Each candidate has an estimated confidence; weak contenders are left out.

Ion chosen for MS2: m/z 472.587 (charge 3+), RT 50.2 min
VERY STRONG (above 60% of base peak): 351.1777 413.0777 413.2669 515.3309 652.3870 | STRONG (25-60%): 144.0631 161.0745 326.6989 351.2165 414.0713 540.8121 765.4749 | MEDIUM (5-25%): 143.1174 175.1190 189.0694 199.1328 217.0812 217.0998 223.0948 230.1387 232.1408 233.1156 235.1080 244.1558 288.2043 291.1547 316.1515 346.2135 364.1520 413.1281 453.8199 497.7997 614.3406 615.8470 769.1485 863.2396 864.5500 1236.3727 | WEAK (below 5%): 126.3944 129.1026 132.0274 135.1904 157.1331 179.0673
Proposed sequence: GMFSEVLHGLIGR [99%]
Cleavages seen: 8 of 12
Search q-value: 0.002
Protein: Ceramide kinase (CERK, Q8TCT0)
Residues: 198-210
Taxon: Homo sapiens
Termini: one end was not made by the enzyme
Identified fragments:
- 161.0745: a2
- 175.1190: y1
- 189.0694: b2
- 232.1408: y2
- 316.1515: SEV internal
- 326.6989: y6++
- 364.1520: FSE internal
- 515.3309: y5
- 540.8121: y10++
- 614.3406: y11++
- 652.3870: y6
- 765.4749: y7
- 864.5500: y8

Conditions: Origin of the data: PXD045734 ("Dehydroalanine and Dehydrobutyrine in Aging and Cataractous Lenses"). In terms of species, the sample is from Homo sapiens. The sample: material: lens fiber cells; extract: urea-insoluble fraction. Cleavage enzyme: trypsin. Instrument used: Q Exactive. Fragmentation used: HCD.